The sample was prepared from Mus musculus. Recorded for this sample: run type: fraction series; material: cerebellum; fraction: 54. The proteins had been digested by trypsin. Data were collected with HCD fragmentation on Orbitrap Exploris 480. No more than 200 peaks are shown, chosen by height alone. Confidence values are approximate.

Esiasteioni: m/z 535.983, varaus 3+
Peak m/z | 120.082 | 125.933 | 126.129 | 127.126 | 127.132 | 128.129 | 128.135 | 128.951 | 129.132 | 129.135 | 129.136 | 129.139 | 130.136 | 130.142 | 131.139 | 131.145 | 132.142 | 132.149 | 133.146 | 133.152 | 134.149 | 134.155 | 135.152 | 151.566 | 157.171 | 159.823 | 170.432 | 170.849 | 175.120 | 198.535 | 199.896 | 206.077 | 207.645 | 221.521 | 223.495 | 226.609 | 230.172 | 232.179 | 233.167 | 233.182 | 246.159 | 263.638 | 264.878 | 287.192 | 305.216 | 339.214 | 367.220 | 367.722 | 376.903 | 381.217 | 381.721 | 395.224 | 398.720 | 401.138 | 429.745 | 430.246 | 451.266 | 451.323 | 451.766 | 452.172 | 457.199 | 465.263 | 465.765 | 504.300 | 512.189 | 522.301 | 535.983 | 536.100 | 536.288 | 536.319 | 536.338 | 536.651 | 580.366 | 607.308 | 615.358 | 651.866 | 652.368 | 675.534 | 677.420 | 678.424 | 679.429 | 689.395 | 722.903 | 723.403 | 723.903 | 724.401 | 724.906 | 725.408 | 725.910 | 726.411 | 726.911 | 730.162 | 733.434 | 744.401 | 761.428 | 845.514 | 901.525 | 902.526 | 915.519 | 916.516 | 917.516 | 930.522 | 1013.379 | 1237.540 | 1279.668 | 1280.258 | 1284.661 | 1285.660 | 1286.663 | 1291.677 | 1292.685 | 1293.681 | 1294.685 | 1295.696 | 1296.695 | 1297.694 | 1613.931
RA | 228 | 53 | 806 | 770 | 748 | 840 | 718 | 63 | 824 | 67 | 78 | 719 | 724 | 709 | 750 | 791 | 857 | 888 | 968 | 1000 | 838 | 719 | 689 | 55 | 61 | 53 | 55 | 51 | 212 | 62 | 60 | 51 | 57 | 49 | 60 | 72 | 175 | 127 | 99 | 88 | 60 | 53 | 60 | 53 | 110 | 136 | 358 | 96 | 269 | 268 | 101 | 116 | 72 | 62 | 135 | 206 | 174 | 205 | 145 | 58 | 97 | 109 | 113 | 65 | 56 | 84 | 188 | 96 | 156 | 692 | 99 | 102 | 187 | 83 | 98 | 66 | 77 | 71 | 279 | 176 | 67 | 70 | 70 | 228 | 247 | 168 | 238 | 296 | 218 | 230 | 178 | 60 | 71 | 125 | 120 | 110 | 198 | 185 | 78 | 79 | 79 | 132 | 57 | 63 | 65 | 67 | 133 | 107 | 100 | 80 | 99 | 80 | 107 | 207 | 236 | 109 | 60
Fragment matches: 451.32 -> y1+, 580.37 -> y2+, 677.42 -> y3+, 339.21 -> y3++, 845.51 -> y5+, 761.43 -> b4+, 381.22 -> b4++, 429.75 -> b5++, 465.26 -> b6++, 615.36 -> b3-NH3+, 744.40 -> b4-NH3+, 733.43 -> a4+, 535.98 -> prec+++, 305.22 -> intact tag, 126.13 -> reporter, 127.13 -> reporter, 127.13 -> reporter, 128.13 -> reporter, 128.14 -> reporter, 129.13 -> reporter, 129.14 -> reporter, 129.14 -> reporter, 129.14 -> reporter, 130.14 -> reporter, 130.14 -> reporter, 131.14 -> reporter, 131.15 -> reporter, 132.14 -> reporter, 132.15 -> reporter, 133.15 -> reporter, 133.15 -> reporter, 134.15 -> reporter, 134.16 -> reporter, 135.15 -> reporter, 381.72 -> b4++ isotope, 465.77 -> b6++ isotope, 678.42 -> y3+ isotope, 679.43 -> y3+ 2nd isotope
First choice: [TMTpro]-RGNEPAPEK[TMTpro] (99%)
Modifications: a TMTpro tag on the N-terminus and a TMTpro tag on K9 | Chemical formula: C57[13C]14H118N16[15N]4O21 | Calculated monoisotopic mass: 1604.9131 Da | Explained intensity: 64% | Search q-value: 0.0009 | Protein: Stromal membrane-associated protein 2 (Smap2, Q7TN29) | Protein's organism: Mus musculus | Residues whose order the peaks leave open: R1-E4